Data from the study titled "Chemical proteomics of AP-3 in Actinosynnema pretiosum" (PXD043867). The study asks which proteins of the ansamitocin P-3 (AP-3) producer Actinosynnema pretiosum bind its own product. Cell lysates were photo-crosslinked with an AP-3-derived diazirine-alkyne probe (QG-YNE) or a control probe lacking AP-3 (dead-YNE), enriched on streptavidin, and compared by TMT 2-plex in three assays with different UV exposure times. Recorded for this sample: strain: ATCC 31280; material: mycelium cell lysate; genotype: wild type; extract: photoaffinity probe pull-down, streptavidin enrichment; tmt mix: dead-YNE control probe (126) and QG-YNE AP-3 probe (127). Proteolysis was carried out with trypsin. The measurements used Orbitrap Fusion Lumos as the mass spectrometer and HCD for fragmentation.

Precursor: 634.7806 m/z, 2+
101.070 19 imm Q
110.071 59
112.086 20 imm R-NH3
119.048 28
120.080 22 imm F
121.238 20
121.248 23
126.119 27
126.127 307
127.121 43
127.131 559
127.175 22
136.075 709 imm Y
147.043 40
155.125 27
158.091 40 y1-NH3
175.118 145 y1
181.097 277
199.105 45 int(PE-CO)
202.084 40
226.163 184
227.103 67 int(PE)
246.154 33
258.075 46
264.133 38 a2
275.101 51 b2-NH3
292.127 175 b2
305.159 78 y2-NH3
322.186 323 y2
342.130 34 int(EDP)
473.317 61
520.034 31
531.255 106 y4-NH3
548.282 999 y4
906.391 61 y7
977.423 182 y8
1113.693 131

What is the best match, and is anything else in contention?
  YQANEDPEFR (confidence 99%)

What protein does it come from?
Superoxide dismutase, Ni (sodN, A0AA45R2I1), residues 47 to 56.

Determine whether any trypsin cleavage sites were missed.
No missed cleavages.